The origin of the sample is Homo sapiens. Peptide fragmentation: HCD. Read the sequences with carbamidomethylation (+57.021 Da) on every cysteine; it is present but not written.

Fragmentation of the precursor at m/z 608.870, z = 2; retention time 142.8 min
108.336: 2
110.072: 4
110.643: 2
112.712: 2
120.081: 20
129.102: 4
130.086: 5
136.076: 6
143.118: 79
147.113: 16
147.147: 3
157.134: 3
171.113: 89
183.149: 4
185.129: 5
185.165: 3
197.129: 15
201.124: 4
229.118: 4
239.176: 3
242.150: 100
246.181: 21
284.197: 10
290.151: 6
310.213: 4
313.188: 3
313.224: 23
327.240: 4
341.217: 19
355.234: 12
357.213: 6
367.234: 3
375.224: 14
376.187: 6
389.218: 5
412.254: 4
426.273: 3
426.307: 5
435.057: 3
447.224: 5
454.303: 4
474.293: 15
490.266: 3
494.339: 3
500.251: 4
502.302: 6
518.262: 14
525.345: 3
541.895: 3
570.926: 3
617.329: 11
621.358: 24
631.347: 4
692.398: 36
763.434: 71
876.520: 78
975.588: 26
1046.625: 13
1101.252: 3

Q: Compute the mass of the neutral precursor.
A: M = (m/z − 1.00728) × 2 = 1215.725 Da.

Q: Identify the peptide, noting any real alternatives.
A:
* GLAVLAAFVEVK - high, 99%

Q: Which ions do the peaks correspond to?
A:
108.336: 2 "?"
110.072: 4 "?"
110.643: 2 "?"
112.712: 2 "?"
120.081: 20 "imm(F)"
129.102: 4 "y1-H2O"
130.086: 5 "y1-NH3"
136.076: 6 "?"
143.118: 79 "a2"
147.113: 16 "y1"
147.147: 3 "?"
157.134: 3 "LA-CO internal"
171.113: 89 "b2"
183.149: 4 "?"
185.129: 5 "LA internal"
185.165: 3 "?"
197.129: 15 "?"
201.124: 4 "VE-CO internal"
229.118: 4 "VE internal"
239.176: 3 "?"
242.150: 100 "b3"
246.181: 21 "y2"
284.197: 10 "LAV internal"
290.151: 6 "AAF internal"
310.213: 4 "?"
313.188: 3 "?"
313.224: 23 "a4"
327.240: 4 "?"
341.217: 19 "b4"
355.234: 12 "AVLA internal"
357.213: 6 "y3-H2O"
367.234: 3 "?"
375.224: 14 "y3"
376.187: 6 "FVE internal"
389.218: 5 "AAFV internal"
412.254: 4 "?"
426.273: 3 "?"
426.307: 5 "a5"
435.057: 3 "?"
447.224: 5 "AFVE internal"
454.303: 4 "b5"
474.293: 15 "y4"
490.266: 3 "?"
494.339: 3 "?"
500.251: 4 "?"
502.302: 6 "?"
518.262: 14 "?"
525.345: 3 "b6"
541.895: 3 "?"
570.926: 3 "?"
617.329: 11 "?"
621.358: 24 "y5"
631.347: 4 "?"
692.398: 36 "y6"
763.434: 71 "y7"
876.520: 78 "y8"
975.588: 26 "y9"
1046.625: 13 "y10"
1101.252: 3 "?"

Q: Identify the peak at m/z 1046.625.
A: Identity of m/z 1046.625: y10 - the last 10 residues (AVLAAFVEVK), charge 1+.

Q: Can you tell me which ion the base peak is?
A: The identity of the m/z 242.150 peak is b3: the first 3 residues (GLA), charge 1+.